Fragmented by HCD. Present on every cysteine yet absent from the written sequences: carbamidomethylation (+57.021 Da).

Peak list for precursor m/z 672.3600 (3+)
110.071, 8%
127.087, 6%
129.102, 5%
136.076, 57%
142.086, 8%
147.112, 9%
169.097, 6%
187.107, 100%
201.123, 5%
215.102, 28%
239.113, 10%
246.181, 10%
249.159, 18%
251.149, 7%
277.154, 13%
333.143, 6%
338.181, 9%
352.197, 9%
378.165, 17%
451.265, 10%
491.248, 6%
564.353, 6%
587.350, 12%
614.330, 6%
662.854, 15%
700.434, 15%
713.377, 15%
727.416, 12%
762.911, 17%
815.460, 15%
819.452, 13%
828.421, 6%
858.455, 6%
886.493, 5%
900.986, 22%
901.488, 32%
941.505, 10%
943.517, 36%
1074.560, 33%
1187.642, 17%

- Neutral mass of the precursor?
  Using (m/z − 1.00728) × 3, the mass is 2014.058 Da.

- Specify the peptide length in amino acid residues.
  Number of residues: 18.

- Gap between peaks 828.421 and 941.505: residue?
  The spacing of 113.084 matches leucine or isoleucine (L/I), whose residue mass is 113.084.

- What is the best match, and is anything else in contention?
  - DVYLVTHLMGADLNNIVK (confidence 0.99)

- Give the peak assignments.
  110.071 imm. H | 129.102 y1-H2O+ | 136.076 imm. Y | 147.112 y1+ | 187.107 a2+ | 201.123 internal VT | 215.102 b2+ | 239.113 internal TH | 246.181 y2+ | 249.159 internal YL-CO | 251.149 internal HL | 277.154 internal YL | 338.181 internal VTH | 352.197 internal THL | 378.165 b3+ | 451.265 internal LVTH | 491.248 b4+ | 587.350 y5+ | 662.854 y12++ | 700.434 y6+ | 713.377 y13++ | 762.911 y14++ | 815.460 y7+ | 819.452 y15++ | 828.421 b7+ | 886.493 y8+ | 900.986 y16++ | 901.488 y16++ isotope | 941.505 b8+ | 943.517 y9+ | 1074.560 y10+ | 1187.642 y11+

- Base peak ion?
  m/z 187.107, ion a2+, the first 2 residues (DV), charge 1+, minus CO.

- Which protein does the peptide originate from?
  Mitogen-activated protein kinase 14 (MAPK14, Q16539), residues 101 to 118.

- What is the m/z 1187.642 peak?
  m/z 1187.642 = y11+; the last 11 residues (LMGADLNNIVK), charge 1+.

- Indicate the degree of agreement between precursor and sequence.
  Using the theoretical m/z of 672.3592, one obtains an error of +1.2 ppm.